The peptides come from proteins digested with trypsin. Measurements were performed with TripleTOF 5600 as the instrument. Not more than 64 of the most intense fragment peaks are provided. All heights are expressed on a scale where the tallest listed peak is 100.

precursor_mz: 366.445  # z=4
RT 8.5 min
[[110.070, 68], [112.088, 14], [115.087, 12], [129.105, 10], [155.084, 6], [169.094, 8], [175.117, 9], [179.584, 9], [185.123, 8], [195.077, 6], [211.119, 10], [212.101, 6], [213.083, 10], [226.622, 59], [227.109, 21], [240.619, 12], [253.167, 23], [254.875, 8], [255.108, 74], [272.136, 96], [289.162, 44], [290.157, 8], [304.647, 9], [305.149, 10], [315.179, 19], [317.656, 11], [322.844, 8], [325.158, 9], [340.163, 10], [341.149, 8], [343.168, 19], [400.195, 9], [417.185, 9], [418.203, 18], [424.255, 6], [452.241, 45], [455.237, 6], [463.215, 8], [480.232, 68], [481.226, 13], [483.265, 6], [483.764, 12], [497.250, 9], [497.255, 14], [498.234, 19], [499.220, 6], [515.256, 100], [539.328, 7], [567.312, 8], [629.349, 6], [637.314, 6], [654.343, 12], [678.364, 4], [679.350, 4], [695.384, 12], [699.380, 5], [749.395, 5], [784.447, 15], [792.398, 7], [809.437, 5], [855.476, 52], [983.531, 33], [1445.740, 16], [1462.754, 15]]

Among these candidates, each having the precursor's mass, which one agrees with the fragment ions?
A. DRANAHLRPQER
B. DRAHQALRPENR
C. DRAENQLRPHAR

DRAHQALRPENR, choice B.

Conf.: 0.99
Fragment annotation:
515.256  y4
272.136  b2
255.108  b2-17
480.232  b4
110.070  imm. H
855.476  y7
289.162  y2
983.531  y8
343.168  b3
315.179  a3
498.234  y4-17
418.203  y3
1462.754  precursor
784.447  y6
112.088  imm. R-17
240.619  b4^2
654.343  y5-17
483.764  y8-17^2
340.163  b6^2
304.647  b5^2
400.195  y3-18
175.117  y1
497.250  y4-18
325.158  b3-18
792.398  b7
483.265  y8-18^2